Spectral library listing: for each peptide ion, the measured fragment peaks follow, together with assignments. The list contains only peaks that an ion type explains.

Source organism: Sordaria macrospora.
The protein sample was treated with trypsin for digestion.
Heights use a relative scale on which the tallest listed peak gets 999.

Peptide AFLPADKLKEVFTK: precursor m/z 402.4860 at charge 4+
120.081=999 <Imm-F>
129.102=250 <y1-18>
130.087=88 <y1-17>
141.102=94 <internal PA-28>
147.112=125 <y1>
169.097=59 <internal PA>
191.118=419 <a2>
219.113=106 <b2>
230.149=32 <y2-18>
233.165=320 <internal FL-28>
244.129=44 <internal DK>
248.160=142 <y2>
261.161=28 <internal FL>
284.123=108 <internal PAD>
315.168=13 <internal ADK>
395.229=92 <y3>
412.218=70 <internal PADK>
494.298=87 <y4>
525.300=59 <internal PADKL>
605.326=31 <y5-18>
623.339=108 <y5>
653.394=24 <internal PADKLK>
751.432=126 <y6>
846.496=11 <y7-18>
864.519=131 <y7>
992.605=82 <y8>
1107.628=125 <y9>
1178.674=180 <y10>
1257.713=89 <y11-18>
1275.728=712 <y11>
Assignment confidence: 99%

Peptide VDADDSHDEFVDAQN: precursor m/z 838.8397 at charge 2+
120.080=118 <Imm-F>
133.061=172 <y1>
159.077=196 <internal DA-28>
187.071=282 <internal DA>
187.107=110 <a2>
200.103=198 <internal AQ>
215.103=289 <b2>
219.150=21 <internal FV-28>
225.097=13 <internal SH>
243.109=347 <y2-18>
244.093=413 <y2-17>
247.144=23 <internal FV>
253.092=14 <internal HD>
261.119=238 <y2>
286.139=61 <b3>
302.098=16 <internal DAD>
315.130=220 <y3-17>
332.155=41 <y3>
340.124=14 <internal DSH>
362.170=37 <internal FVD>
401.167=12 <b4>
414.198=18 <internal VDAQ>
430.156=67 <y4-17>
447.180=23 <y4>
455.155=22 <internal DDSH>
566.211=67 <b10^2>
664.254=25 <b12-18^2>
673.264=143 <b12^2>
712.284=50 <a7>
722.266=41 <b7-18>
740.280=94 <b7>
830.332=83 <precursor-17^2>
855.312=238 <b8>
956.358=78 <a9>
966.335=98 <b9-18>
984.360=420 <b9>
1103.424=175 <a10>
1113.411=142 <b10-18>
1131.421=999 <b10>
1202.494=167 <a11>
1212.466=82 <b11-18>
1230.489=448 <b11>
1327.500=79 <b12-18>
1345.513=420 <b12>
1398.532=40 <b13-18>
1416.550=226 <b13>
Assignment confidence: 99%

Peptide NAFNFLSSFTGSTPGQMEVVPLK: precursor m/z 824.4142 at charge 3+
183.148=52 <internal PL-28>
186.087=123 <b2>
211.144=45 <internal PL>
234.124=25 <internal FN-28>
249.123=13 <internal FT>
260.197=36 <y2>
261.091=11 <internal ME>
262.119=81 <internal FN>
283.140=145 <internal PGQ>
315.143=13 <b3-18>
316.129=25 <b3-17>
333.156=151 <b3>
357.250=550 <y3>
360.159=26 <internal MEV>
409.187=35 <internal FNF>
414.179=35 <internal PGQM>
447.198=51 <b4>
456.318=138 <y4>
540.795=15 <y10-17^2>
543.224=133 <internal PGQME>
555.383=39 <y5>
577.239=50 <b5-17>
594.267=109 <b5>
642.291=202 <internal PGQMEV>
684.428=64 <y6>
690.324=78 <b6-17>
707.349=61 <b6>
777.353=42 <b7-17>
815.470=115 <y7>
863.405=19 <b8-18>
864.393=23 <b8-17>
943.523=25 <y8>
1000.550=155 <y9>
1010.469=11 <b9-18>
1011.465=25 <b9-17>
1097.602=999 <y10>
1198.640=55 <y11>
1285.677=22 <y12>
Assignment confidence: 99%

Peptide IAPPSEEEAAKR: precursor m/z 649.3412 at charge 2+
157.134=23 <a2>
175.119=33 <y1>
185.128=24 <b2>
445.290=16 <y4>
460.227=11 <y8^2>
508.754=129 <y9^2>
548.279=20 <y10-18^2>
557.280=999 <y10^2>
574.331=13 <y5>
592.803=16 <y11^2>
703.375=16 <y6>
832.415=12 <y7>
919.445=45 <y8>
1016.501=157 <y9>
1113.557=60 <y10>
Assignment confidence: 99%